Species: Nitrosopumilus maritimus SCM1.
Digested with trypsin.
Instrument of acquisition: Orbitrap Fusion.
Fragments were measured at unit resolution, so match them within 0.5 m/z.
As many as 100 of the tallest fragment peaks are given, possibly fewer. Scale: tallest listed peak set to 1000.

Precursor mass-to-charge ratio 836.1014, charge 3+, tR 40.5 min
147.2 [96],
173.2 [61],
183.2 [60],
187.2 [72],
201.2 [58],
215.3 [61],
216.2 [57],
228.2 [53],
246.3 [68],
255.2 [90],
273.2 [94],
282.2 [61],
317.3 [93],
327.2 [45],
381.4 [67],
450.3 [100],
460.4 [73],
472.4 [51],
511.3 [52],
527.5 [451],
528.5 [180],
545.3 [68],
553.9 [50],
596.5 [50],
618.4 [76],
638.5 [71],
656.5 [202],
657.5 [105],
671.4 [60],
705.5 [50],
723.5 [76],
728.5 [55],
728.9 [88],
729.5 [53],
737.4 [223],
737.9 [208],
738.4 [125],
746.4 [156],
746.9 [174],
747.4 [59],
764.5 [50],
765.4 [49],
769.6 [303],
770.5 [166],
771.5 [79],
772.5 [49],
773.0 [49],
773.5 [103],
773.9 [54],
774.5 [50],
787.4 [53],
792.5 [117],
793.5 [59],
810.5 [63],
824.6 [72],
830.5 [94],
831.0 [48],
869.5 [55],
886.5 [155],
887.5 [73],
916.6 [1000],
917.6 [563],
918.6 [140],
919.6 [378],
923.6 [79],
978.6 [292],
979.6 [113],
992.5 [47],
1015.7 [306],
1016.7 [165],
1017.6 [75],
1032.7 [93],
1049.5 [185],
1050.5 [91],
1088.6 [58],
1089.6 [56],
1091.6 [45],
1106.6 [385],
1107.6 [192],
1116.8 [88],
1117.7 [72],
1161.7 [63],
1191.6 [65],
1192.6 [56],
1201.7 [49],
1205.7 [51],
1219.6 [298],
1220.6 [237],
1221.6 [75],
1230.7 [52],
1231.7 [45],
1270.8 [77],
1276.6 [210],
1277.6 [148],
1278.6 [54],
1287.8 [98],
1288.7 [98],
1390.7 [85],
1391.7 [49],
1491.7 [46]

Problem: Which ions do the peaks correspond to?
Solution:
147.2: y1
228.2: y2-H2O
246.3: y2
317.3: y3
511.3: b4-NH3
527.5: y5
553.9: b9^2
638.5: y6-H2O
656.5: y6
657.5: y6 isotope
737.4: b13-H2O^2
746.4: b13^2
769.6: y7
770.5: y7 isotope
830.5: precursor-H2O^3
886.5: b7
887.5: b7 isotope
916.6: y8
917.6: y8 isotope
1015.7: y9
1016.7: y9 isotope
1049.5: b8
1050.5: b8 isotope
1088.6: b9-H2O
1106.6: b9
1107.6: b9 isotope
1116.8: y10
1117.7: y10 isotope
1191.6: a10
1201.7: b10-H2O
1219.6: b10
1220.6: b10 isotope
1230.7: y11
1231.7: y11 isotope
1270.8: y12-NH3
1276.6: b11
1277.6: b11 isotope
1287.8: y12
1288.7: y12 isotope
1390.7: b12
1391.7: b12 isotope
1491.7: b13

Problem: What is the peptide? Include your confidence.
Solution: EEIRDENYGLGNTVFLEPIAVK
Certainty: 99%
Close rivals: none close

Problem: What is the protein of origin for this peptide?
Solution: Metal dependent phosphohydrolase (Nmar_0735, A9A4E2), residues 352 to 373.

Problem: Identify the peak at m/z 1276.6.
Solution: The peak at m/z 1276.6 belongs to b11, i.e. the first 11 residues (EEIRDENYGLG), charge 1+.